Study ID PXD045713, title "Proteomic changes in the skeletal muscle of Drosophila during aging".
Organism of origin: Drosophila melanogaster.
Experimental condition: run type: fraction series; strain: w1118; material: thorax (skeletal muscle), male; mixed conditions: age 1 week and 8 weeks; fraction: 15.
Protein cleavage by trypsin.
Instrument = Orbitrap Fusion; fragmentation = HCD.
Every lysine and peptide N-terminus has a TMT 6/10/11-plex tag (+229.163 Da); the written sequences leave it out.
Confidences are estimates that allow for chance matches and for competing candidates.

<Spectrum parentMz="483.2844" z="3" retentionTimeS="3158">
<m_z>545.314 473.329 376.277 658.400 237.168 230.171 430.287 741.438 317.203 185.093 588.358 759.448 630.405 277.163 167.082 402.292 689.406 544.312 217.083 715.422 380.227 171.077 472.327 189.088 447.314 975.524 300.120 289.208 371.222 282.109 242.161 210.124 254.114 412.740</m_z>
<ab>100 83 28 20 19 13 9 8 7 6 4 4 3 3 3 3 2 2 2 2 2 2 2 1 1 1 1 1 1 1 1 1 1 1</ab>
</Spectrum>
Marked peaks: y1 at 376.28, y2 at 473.33, y2++ at 237.17, y3 at 588.36, y4 at 689.41, b1 at 317.20, b2 at 430.29, b3 at 545.31, b4 at 658.40, b5 at 759.45, b7 at 975.52, b5-H2O at 741.44, a1 at 289.21, a2 at 402.29, a4 at 630.41, int(TD-CO) at 189.09, int(TD) at 217.08, whole tag at 230.17
Matches:
* SIDITTDPK (confidence 0.99)
Bond coverage: 8 of 8 | Measured neutral mass: 1446.831 Da